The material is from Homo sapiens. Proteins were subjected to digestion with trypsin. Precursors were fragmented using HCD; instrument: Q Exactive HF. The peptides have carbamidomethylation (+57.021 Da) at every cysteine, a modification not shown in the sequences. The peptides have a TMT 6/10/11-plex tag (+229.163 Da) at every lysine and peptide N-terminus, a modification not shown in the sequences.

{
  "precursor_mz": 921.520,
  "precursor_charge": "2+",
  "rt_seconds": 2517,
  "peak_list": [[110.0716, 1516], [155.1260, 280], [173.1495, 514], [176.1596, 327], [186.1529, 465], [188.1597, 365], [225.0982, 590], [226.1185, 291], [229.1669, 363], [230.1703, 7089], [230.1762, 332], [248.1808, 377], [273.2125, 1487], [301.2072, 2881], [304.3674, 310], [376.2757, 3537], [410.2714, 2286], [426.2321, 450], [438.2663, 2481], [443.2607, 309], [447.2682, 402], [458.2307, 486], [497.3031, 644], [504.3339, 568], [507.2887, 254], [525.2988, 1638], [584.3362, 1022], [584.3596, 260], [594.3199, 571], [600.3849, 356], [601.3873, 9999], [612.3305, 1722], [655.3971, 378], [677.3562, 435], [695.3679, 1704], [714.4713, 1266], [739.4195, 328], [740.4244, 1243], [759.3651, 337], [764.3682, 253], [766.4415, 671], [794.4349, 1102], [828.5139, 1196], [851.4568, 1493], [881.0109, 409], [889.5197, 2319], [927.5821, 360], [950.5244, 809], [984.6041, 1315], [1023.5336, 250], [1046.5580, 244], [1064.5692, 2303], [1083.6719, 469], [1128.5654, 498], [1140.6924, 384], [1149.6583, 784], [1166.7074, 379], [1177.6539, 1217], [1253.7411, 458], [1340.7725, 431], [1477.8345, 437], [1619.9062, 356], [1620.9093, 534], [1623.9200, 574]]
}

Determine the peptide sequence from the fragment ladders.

Precursor neutral mass is 1841.025 Da (m/z 921.520, charge state 2+).

The y ladder begins at 19.018 (water plus a proton) and is read from the C-terminus:
y1 376.2757: +357.2579 = K(+229.16)
y2 504.3339: +128.0582 = Q
y3 601.3873: +97.0534 = P
y4 714.4713: +113.0840 = L/I
y5 828.5139: +114.0426 = N
y6 927.5821: +99.0682 = V
y7 984.6041: +57.0220 = G
y8 1083.6719: +99.0678 = V
Interval from the last y ion to the full peptide (MH+): 758.36 = an open gap

b series, read from the N-terminus, starting from a proton (1.007):
b1 301.2072: +300.1999 = A with the terminal +229.16
b2 438.2663: +137.0591 = H
b3 525.2988: +87.0325 = S
b4 612.3305: +87.0317 = S
b5 759.3651: +147.0346 = M(+15.99)
b? 1128.5654: +369.2003 = an open gap

Assigned peptide AHSSM[Oxidation]VGVNLPQK, theoretical mass 1841.023 Da. These steps cannot tell L from I.

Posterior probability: 0.99
Fragment matches: immonium H at 110.0716 | internal HS at 225.0982 | internal PQ at 226.1185 | cleaved tag at 230.1703 | a1 at 273.2125 | b1 at 301.2072 | y1 at 376.2757 | a2 at 410.2714 | b2 at 438.2663 | b7(2+) at 458.2307 | a3 at 497.3031 | y2 at 504.3339 | b3-H2O at 507.2887 | b3 at 525.2988 | a4 at 584.3362 | y3-NH3 at 584.3596 | b4-H2O at 594.3199 | y3 at 601.3873 | b4 at 612.3305 | b5-CH4SO at 695.3679 | y4 at 714.4713 | b5 at 759.3651 | b6-CH4SO at 794.4349 | y5 at 828.5139 | b7-CH4SO at 851.4568 | precursor-CH4SO(2+) at 889.5197 | y6 at 927.5821 | b8-CH4SO at 950.5244 | y7 at 984.6041 | b9-CH4SO at 1064.5692 | y8 at 1083.6719 | b9 at 1128.5654 | y9-CH4SO at 1166.7074 | b10-CH4SO at 1177.6539 | y10-CH4SO at 1253.7411 | y11-CH4SO at 1340.7725 | y12-CH4SO at 1477.8345